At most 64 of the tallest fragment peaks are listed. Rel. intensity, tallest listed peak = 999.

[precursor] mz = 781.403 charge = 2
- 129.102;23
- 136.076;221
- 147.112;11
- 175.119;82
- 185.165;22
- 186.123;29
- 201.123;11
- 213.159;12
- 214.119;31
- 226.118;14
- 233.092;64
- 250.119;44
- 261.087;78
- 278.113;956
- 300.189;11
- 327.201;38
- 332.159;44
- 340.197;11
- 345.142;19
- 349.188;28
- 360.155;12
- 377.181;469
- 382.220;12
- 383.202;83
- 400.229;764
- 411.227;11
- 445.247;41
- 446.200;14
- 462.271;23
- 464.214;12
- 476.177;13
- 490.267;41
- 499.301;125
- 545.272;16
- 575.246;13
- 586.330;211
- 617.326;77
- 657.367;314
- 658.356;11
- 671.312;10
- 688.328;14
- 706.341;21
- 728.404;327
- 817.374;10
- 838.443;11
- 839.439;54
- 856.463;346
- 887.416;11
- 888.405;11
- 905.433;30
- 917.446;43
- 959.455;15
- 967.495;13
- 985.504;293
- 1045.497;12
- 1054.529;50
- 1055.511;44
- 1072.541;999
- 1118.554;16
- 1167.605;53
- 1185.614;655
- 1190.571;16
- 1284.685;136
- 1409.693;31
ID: YNVLSEQAASVPQR (high)
Modified residues: none; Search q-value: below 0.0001; Organism: Sordaria macrospora
Fragment ions: 136.076 (imm Y); 175.119 (y(1)+); 185.165 (internal VL-CO); 186.123 (internal NV-CO); 201.123 (internal LS); 213.159 (internal VL); 214.119 (internal NV); 226.118 (internal PQ); 250.119 (a(2)+); 261.087 (b(2)-NH3+); 278.113 (b(2)+); 300.189 (internal VLS); 327.201 (internal NVL); 345.142 (internal SEQ); 349.188 (a(3)+); 360.155 (b(3)-NH3+); 377.181 (b(3)+); 382.220 (y(3)-H2O+); 383.202 (y(3)-NH3+); 400.229 (y(3)+); 462.271 (a(4)+); 490.267 (b(4)+); 499.301 (y(4)+); 586.330 (y(5)+); 657.367 (y(6)+); 688.328 (b(6)-H2O+); 706.341 (b(6)+); 728.404 (y(7)+); 817.374 (b(7)-NH3+); 838.443 (y(8)-H2O+); 839.439 (y(8)-NH3+); 856.463 (y(8)+); 887.416 (b(8)-H2O+); 888.405 (b(8)-NH3+); 905.433 (b(8)+); 959.455 (b(9)-NH3+); 967.495 (y(9)-H2O+); 985.504 (y(9)+); 1045.497 (b(10)-H2O+); 1054.529 (y(10)-H2O+); 1055.511 (y(10)-NH3+); 1072.541 (y(10)+); 1167.605 (y(11)-H2O+); 1185.614 (y(11)+); 1284.685 (y(12)+)

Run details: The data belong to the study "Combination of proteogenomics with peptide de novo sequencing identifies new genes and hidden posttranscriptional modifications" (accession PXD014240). The origin of the sample is Sordaria macrospora. The sample was digested using trypsin.